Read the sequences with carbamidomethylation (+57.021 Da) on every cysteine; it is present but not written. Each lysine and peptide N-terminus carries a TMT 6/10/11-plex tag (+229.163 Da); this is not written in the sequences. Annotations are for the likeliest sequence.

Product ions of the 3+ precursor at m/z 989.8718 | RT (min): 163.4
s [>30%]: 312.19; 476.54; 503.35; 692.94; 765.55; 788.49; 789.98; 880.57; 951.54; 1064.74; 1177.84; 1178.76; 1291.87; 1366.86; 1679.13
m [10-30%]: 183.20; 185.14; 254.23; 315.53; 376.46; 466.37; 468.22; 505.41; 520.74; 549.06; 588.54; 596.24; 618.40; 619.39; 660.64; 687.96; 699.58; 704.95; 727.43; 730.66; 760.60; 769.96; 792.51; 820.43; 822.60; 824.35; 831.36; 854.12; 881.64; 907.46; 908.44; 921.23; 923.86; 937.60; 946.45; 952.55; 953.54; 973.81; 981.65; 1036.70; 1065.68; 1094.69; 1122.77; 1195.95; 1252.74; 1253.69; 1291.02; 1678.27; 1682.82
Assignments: y1 +K = 376.46 | y2 +E = 505.41 | y3 +L = 618.40 | y4 +F = 765.55 | y5 +D = 880.57 | y6 +T = 981.65 | y7 +L = 1094.69 | y9 +GT = 1252.74 | y10 +N = 1366.86 | y21++ = 1291.02 | b3 +GTD = 503.35 | b6 +GVE = 788.49 | b7 +Y = 951.54 | b7++ = 476.54 | b8 +L = 1064.74 | b9 +L = 1177.84 | b16++ = 937.60 | b13-H2O++ = 792.51 | y19-H2O++ or y8 = 1195.95 | y5 isotope = 881.64 | b8 isotope = 1065.68 | b9 isotope = 1178.76 | y9 isotope = 1253.69
Ranked matches:
* GTDGVEYLLIPVDNGTLTDFLEK - confident
Mods: only the fixed ones | Molecular formula: C129[13C]8H217N27[15N]2O43 | Monoisotopic mass: 2966.5894 Da | Intensity explained: 52% | Bond coverage: 15 of 22 | Taxon: Homo sapiens | Order not shown by the fragments: G1-T2, G4-E6, I10-D13, G15-T16

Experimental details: Species: Homo sapiens. Protease for the digest: trypsin. The measurements used Orbitrap Fusion as the mass spectrometer and HCD for fragmentation. Fragment masses are of low resolution, good to about 0.5 m/z.